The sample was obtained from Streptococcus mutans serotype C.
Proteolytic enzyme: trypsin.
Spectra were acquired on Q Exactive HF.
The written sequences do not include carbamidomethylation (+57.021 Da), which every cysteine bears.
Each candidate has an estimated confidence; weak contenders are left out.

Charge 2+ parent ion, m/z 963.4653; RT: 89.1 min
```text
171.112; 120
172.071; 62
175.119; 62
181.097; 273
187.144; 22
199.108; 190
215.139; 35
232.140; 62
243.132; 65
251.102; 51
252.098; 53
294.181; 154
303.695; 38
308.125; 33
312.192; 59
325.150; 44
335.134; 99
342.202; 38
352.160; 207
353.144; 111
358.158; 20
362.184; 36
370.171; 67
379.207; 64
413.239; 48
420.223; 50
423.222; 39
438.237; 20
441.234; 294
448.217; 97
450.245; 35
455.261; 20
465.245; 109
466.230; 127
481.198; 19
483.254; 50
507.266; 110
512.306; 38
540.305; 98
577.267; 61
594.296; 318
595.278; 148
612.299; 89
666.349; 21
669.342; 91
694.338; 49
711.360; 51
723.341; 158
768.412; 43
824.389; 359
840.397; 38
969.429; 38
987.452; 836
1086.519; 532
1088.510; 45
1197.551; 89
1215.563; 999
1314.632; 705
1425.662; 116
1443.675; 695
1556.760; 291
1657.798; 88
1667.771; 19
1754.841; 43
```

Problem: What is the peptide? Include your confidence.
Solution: GNPTLEVEVYTESGAFGR
ID confidence: 0.99

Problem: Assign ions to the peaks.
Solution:
m/z 175.12: y1
m/z 232.14: y2
m/z 379.21: y3
m/z 450.25: y4
m/z 507.27: y5
m/z 594.30: y6
m/z 723.34: y7
m/z 824.39: y8
m/z 987.45: y9
m/z 1086.52: y10
m/z 1215.56: y11
m/z 1314.63: y12
m/z 1443.68: y13
m/z 1556.76: y14
m/z 1657.80: y15
m/z 1754.84: y16
m/z 172.07: b2
m/z 370.17: b4
m/z 483.25: b5
m/z 612.30: b6
m/z 711.36: b7
m/z 362.18: y3-NH3
m/z 577.27: y6-NH3
m/z 1197.55: y11-H2O
m/z 1425.66: y13-H2O
m/z 252.10: b3-NH3
m/z 352.16: b4-H2O
m/z 353.14: b4-NH3
m/z 465.25: b5-H2O
m/z 466.23: b5-NH3
m/z 595.28: b6-NH3
m/z 694.34: b7-NH3
m/z 455.26: a5
m/z 171.11: int(PT-CO)
m/z 181.10: int(PT-H2O)
m/z 187.14: int(TL-CO)
m/z 199.11: int(PT)
m/z 215.14: int(TL)
m/z 243.13: int(LE)
m/z 294.18: int(PTL-H2O)
m/z 312.19: int(PTL)
m/z 342.20: int(LEV)
m/z 358.16: int(EVE)
m/z 441.23: int(PTLE)
m/z 540.31: int(PTLEV)
m/z 669.34: int(PTLEVE)

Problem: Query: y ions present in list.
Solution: y1, y2, y3, y4, y5, y6, y7, y8, y9, y10, y11, y12, y13, y14, y15 and y16.